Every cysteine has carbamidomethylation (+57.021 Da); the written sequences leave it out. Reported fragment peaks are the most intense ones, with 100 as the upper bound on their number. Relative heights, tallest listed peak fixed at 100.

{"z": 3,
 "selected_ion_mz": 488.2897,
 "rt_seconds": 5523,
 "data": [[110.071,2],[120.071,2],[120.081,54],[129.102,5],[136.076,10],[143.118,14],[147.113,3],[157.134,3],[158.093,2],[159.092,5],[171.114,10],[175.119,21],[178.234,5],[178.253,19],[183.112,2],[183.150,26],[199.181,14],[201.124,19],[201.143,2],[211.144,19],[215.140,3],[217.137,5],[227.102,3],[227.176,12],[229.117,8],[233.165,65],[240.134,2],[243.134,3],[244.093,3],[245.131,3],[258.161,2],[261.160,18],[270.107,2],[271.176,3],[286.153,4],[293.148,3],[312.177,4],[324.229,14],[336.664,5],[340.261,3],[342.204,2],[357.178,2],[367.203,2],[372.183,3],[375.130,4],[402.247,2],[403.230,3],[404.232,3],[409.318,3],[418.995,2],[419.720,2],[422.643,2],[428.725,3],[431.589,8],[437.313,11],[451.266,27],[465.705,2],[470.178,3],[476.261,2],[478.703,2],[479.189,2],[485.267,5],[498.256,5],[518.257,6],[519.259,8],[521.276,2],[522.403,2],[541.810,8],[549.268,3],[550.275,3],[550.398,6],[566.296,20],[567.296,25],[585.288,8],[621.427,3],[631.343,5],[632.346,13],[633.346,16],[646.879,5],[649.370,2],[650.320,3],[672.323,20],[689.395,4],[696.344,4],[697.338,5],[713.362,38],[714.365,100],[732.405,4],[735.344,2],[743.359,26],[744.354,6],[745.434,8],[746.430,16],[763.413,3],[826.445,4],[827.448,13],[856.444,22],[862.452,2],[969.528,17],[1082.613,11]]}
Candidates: {"VAPIILLASSWHR": "secure"}
Modifications: none | Elemental formula: C69H111N19O16 | Theoretical neutral mass: 1461.8456 Da | Matched intensity: 26% | Bonds covered: 10 of 12 | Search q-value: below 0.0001
Explained peaks:
immonium H: 110.071
a2: 143.118
y1-NH3: 158.093
immonium W: 159.092
b2: 171.114
y1: 175.119
y4²⁺: 293.148
y2: 312.177
internal-PII: 324.229
y5²⁺: 336.664
internal-IIL: 340.261
y6²⁺: 372.183
y7-H2O²⁺: 419.720
y7²⁺: 428.725
y11³⁺: 431.589
internal-PIIL: 437.313
y8-H2O²⁺: 476.261
y8²⁺: 485.267
y3: 498.256
y9²⁺: 541.810
internal-PIILL: 550.398
y4: 585.288
y11²⁺: 646.879
y5: 672.323
y6: 743.359
y7: 856.444
y8: 969.528
y9: 1082.613

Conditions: The specimen is from Moorella thermoacetica ATCC 39073. Enzyme used for proteolysis: trypsin. Tandem mass spectra were obtained on Orbitrap Fusion Lumos by means of HCD fragmentation.